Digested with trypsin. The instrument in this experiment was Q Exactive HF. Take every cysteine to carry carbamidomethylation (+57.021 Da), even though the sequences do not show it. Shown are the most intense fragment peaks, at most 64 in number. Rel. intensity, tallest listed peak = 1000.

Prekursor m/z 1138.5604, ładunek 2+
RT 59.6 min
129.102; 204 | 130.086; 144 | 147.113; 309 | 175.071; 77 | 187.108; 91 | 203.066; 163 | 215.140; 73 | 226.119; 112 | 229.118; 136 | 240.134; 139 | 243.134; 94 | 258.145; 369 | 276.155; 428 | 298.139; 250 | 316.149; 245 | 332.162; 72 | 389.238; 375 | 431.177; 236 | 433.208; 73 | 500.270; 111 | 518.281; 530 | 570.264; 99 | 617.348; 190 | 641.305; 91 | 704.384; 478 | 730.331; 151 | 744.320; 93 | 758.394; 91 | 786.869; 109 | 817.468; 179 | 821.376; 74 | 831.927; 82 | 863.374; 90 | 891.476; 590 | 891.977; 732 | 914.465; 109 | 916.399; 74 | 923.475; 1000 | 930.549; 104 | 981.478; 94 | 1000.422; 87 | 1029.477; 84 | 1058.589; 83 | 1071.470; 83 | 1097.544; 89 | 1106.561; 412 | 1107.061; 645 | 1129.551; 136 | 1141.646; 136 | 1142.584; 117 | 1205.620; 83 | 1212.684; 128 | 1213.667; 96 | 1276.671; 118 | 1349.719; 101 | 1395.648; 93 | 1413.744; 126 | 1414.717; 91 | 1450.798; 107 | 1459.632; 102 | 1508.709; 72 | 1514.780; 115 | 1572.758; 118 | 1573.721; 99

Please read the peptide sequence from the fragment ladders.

The precursor, m/z 1138.5604 with charge state 2+, has neutral mass 2275.106 Da.

y series | from C-terminus | start H2O + H+ (19.018):
y1 147.113: +128.095 = K
y2 276.155: +129.042 = E
y3 389.238: +113.083 = L/I
y4 518.281: +129.043 = E
y5 617.348: +99.067 = V
y6 704.384: +87.036 = S
y7 817.468: +113.084 = L/I
y8 930.549: +113.081 = L/I
y 1276.671: +346.122 = a gap consistent with C(+57.02) + W
y 1413.744: +137.073 = H
y 1514.780: +101.036 = T
MH+ - last y ion: 761.33 = a gap (residues unknown)

The b ladder begins at 1.007 (a proton) and is read from the N-terminus:
b2 203.066: +202.059 = a gap consistent with A + M, or D + S
b3 316.149: +113.083 = L/I
b4 431.177: +115.028 = D
b 863.374: +432.197 = a gap (residues unknown)
b 1000.422: +137.048 = H
b 1071.470: +71.048 = A
b 1459.632: +388.162 = a gap (residues unknown)

Joining the ladders at b 431.177 and y 1514.780: 331.16 = a gap (residues unknown)
Joining the ladders at b 1071.470 and y 930.549: 275.10 = a gap consistent with M(+15.99) + Q

The steps fix [202.059]LD[331.16]THA[275.10]LLSVELEK, where a mass stands for residues that they leave open. L stands for leucine or isoleucine, which have the same mass.

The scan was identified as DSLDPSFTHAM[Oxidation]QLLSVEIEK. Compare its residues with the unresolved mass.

- DS: calculated 202.059, observed 202.059
- PSF: calculated 331.153, observed 331.16
- M[Oxidation]Q: calculated 275.094, observed 275.10
The peptide's calculated mass is 2275.104 Da.

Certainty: secure
Explained peaks:
923.475,y16++
891.977,y16-CH4SO++ iso1
1107.061,p-CH4SO++ iso1
891.476,y16-CH4SO++
518.281,y4
704.384,y6
276.155,y2
1106.561,p-CH4SO++
389.238,y3
258.145,y2-H2O
147.113,y1
298.139,b3-H2O
316.149,b3
431.177,b4
129.102,y1-H2O
617.348,y5
817.468,y7
203.066,b2
730.331,b13++
130.086,y1-NH3
1129.551,p-H2O++
1141.646,y10-CH4SO
229.118,LD internal
1212.684,y11-CH4SO
1413.744,y12
1276.671,y11
1514.780,y13
500.270,y4-H2O
914.465,y16-H2O++
786.869,b14++
930.549,y8
1459.632,b13
570.264,PSFTH internal
243.134,EI internal
744.320,b7-H2O
1395.648,b13-CH4SO
641.305,PSFTHA internal
187.108,SV internal
863.374,b8
1000.422,b9
1071.470,b10
175.071,a2
821.376,b15-H2O++
215.140,EI-CO internal
433.208,PSFT internal
332.162,PSF internal